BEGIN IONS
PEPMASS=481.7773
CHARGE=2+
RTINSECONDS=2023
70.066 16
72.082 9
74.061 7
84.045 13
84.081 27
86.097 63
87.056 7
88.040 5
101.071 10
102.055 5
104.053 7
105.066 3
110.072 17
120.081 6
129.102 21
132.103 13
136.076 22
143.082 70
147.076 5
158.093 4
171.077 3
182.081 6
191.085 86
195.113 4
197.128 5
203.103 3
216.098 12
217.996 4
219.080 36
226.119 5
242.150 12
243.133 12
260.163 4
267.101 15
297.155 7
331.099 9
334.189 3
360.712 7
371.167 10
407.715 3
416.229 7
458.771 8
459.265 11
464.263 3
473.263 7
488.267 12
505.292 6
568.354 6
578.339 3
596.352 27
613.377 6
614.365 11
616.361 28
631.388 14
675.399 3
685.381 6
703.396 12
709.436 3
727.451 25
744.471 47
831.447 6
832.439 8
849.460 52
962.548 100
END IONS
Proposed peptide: SMLRKSQL
Confidence: 0.99
Modified residues: none
Chemical formula: C40H75N13O12S
Error: +2.2 ppm
Share of listed intensity explained: 59%
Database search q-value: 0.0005
Precursor neutral mass: 961.540 Da
Assigned peaks: [(84.045, "Imm-Q-NH3"), (84.081, "Imm-K-NH3"), (86.097, "Imm-L/I"), (101.071, "Imm-Q"), (104.053, "Imm-M"), (132.103, "y1"), (191.085, "a2"), (216.098, "internal SQ"), (219.080, "b2"), (242.150, "y2-H2O"), (243.133, "y2-NH3"), (260.163, "y2"), (407.715, "b7-NH3 2+"), (416.229, "b7 2+"), (473.263, "prec-NH3 2+"), (488.267, "b4"), (613.377, "y5-H2O"), (614.365, "y5-NH3"), (616.361, "b5"), (631.388, "y5"), (675.399, "a6"), (685.381, "b6-H2O"), (703.396, "b6"), (727.451, "y6-NH3"), (744.471, "y6"), (831.447, "b7"), (962.548, "prec")]

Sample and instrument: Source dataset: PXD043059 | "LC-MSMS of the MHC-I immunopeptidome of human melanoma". Sample source (organism): Homo sapiens. Recorded for this sample: extract: MHC class I immunoprecipitated peptides. The spectra come from peptides that were not subjected to protease digestion. Instrument: orbitrap.